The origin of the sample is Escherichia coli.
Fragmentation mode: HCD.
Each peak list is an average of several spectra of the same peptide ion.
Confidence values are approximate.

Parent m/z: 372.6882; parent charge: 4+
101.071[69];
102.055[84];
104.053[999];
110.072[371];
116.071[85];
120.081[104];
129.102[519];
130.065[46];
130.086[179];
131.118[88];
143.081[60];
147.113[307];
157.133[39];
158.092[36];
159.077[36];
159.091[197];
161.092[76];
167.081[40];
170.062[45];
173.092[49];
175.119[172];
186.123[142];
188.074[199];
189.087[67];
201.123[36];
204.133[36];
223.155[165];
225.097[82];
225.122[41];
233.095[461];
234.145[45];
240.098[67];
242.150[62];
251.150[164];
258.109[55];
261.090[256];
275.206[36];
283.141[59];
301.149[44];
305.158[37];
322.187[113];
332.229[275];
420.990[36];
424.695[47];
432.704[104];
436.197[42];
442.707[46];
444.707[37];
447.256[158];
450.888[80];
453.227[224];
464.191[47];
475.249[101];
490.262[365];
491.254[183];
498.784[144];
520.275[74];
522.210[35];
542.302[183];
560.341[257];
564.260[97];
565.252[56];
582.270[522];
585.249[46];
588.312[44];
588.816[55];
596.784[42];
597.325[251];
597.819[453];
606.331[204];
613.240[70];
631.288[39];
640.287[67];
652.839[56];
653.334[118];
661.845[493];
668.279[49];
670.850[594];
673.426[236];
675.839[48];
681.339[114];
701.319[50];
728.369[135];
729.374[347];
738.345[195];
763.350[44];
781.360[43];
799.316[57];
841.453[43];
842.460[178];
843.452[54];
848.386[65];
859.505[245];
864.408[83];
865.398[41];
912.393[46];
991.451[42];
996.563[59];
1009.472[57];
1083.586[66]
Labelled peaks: 147.113 (y1), 275.206 (y2), 332.229 (y3), 447.256 (y4), 560.341 (y5), 673.426 (y6), 859.505 (y7), 996.563 (y8), 498.784 (y8^2), 1083.586 (y9), 542.302 (y9^2), 606.331 (y10^2), 670.850 (y11^2), 129.102 (y1-H2O), 130.086 (y1-NH3), 597.325 (y10-H2O^2), 597.819 (y10-NH3^2), 661.845 (y11-H2O^2), 864.408 (b7-CH4SO), 186.123 (int GK), 225.097 (int SH), 240.098 (int EQ-H2O), 258.109 (int EQ), 301.149 (int DGK), 101.071 (imm. Q), 102.055 (imm. E), 104.053 (imm. M), 110.072 (imm. H), 159.091 (imm. W), 865.398 (b7-CH4SO M+1)
Candidate peptides:
1. M(ox)EQSHWLLDGKK | 99%
Monoisotopic mass: 1486.7238 Da | Intensity explained: 50% | Bonds covered: 11 of 11 | Source protein: Thiol:disulfide interchange protein DsbG (dsbG, P77202) | Location: 101-112 | Order not shown by the fragments: none